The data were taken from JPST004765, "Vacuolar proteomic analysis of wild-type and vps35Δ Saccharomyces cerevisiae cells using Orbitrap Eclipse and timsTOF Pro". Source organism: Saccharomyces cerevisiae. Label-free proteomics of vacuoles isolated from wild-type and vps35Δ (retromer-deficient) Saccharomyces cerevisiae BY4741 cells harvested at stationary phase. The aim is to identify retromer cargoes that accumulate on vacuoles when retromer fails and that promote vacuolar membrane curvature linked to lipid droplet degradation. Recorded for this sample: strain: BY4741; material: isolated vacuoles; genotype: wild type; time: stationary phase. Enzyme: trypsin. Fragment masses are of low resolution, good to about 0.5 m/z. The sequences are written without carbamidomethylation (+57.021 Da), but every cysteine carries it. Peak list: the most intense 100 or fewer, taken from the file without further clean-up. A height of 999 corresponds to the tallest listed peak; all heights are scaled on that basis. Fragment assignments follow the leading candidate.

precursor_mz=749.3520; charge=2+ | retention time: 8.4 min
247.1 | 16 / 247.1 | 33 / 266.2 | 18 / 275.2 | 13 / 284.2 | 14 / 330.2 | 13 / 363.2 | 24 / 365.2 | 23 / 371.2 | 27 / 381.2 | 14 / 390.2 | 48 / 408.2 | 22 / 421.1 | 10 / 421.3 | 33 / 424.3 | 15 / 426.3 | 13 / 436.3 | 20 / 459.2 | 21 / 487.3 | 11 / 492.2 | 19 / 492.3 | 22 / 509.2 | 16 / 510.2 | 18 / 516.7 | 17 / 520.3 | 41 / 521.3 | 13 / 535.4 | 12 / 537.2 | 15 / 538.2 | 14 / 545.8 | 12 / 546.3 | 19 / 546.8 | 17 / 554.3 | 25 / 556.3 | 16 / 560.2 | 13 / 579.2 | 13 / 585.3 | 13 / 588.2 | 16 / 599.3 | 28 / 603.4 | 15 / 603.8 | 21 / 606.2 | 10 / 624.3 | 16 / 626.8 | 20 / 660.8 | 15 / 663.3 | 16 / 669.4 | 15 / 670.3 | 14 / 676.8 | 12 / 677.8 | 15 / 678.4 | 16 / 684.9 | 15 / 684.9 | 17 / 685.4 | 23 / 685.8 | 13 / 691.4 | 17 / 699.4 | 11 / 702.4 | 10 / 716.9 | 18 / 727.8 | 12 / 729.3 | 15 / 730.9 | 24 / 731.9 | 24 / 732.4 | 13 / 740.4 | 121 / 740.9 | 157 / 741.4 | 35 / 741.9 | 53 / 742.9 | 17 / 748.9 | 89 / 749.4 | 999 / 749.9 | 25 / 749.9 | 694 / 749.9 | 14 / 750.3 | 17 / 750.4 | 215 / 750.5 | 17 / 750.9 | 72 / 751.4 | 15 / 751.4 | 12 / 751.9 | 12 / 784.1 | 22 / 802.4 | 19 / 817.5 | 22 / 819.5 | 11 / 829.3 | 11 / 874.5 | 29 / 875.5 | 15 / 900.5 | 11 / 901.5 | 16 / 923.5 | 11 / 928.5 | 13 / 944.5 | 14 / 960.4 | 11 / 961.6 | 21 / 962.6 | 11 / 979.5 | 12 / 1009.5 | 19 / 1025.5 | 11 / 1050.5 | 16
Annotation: y2+ 284.2, y3+ 421.3, y4+ 520.3, y7+ 817.5, y8+ 874.5, y9+ 961.6, y10++ 545.8, y11++ 603.4, y12++ 684.9, b3+ 408.2, b4+ 537.2, b5+ 624.3, y2-H2O+ 266.2, y6-H2O+ 702.4, y9-NH3+ 944.5, b2-H2O+ 275.2, b3-H2O+ 390.2, b5-H2O+ 606.2, b6-H2O+ 663.3, b9-H2O+ 960.4, a4+ 509.2, precursor-H2O++ 740.4, y4+ isotope 521.3, y8+ isotope 875.5, y9+ isotope 962.6
Best hit: EYDESGPSIVHHK
Chance of being right: 0.99
Alternative assignments: none close
Modifications: none
Elemental formula: C65H96N18O23
Theoretical neutral mass: 1496.6896 Da
Precursor error: -0.1 ppm
Matched intensity: 14%
Backbone bonds with an ion: 9 of 12
From protein: Actin (ACT1, P60010)
Organism: Saccharomyces cerevisiae
Precursor neutral mass: 1496.689 Da
Specificity: one end was not made by the enzyme
Order taken from the database: P7-I9, H12-K13